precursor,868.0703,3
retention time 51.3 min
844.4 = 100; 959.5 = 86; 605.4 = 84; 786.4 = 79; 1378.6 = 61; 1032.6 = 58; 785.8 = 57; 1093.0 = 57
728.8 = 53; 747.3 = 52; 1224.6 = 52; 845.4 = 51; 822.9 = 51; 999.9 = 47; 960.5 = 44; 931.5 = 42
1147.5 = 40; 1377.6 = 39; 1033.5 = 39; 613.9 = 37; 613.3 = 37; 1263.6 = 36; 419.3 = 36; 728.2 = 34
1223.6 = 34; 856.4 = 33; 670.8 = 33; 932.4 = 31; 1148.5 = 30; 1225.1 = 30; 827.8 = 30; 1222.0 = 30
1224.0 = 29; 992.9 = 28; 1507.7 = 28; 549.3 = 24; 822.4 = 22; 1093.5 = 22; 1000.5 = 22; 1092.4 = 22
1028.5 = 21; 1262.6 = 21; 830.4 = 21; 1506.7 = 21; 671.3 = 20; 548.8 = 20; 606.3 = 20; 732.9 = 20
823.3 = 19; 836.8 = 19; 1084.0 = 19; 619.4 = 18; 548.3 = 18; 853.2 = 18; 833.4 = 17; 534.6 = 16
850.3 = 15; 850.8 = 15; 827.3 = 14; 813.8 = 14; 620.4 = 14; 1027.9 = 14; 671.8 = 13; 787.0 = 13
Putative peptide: [+304.2071]-AGTAPGAEHEDDDTSPGAAEPFR (0.99)
Modified residues: a TMTpro tag on the N-terminus | Formula: C103[13C]7H165N29[15N]2O42 | Calculated mass: 2601.1904 Da | Share of listed intensity explained: 56% | Source protein: PTS system, fructose-specific IIA component (KY5_3404c, A0A291Q9X2) | Position in protein: 164-186 | Taxon: Streptomyces formicae | Residues the ladder does not order: A1-A4, P5-A7, G17-A18, P21-R23
Fragment ions:
419.3,y3
548.3,y4
619.4,y5
747.3,y7
844.4,y8
931.5,y9
1032.6,y10
1147.5,y11
1262.6,y12
1377.6,y13
1506.7,y14
822.4,y15²⁺
605.4,b4
830.4,b7
959.5,b8
613.3,b10²⁺
670.8,b11²⁺
728.8,b12²⁺
785.8,b13²⁺
836.8,b14²⁺
992.9,b18²⁺
1027.9,b19²⁺
1093.0,b20²⁺
548.8,b9²⁺ or y15³⁺
827.3,y8-NH3 or b14-H2O²⁺
606.3,b4 13C
845.4,y8 13C
932.4,y9 13C
960.5,b8 13C
1033.5,y10 13C
1148.5,y11 13C

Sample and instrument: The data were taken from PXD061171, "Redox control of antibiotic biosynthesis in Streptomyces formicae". Species sampled: Streptomyces formicae. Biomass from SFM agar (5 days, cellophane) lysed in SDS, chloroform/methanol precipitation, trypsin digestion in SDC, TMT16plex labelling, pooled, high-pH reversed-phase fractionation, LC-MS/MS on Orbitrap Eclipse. Conditions of this sample: material: whole-cell biomass; medium: SFM agar; time: 5 days growth. Proteins were proteolysed with trypsin. Spectra were acquired by CID fragmentation; the instrument was Orbitrap Eclipse. Fragments were measured at unit resolution, so match them within 0.5 m/z.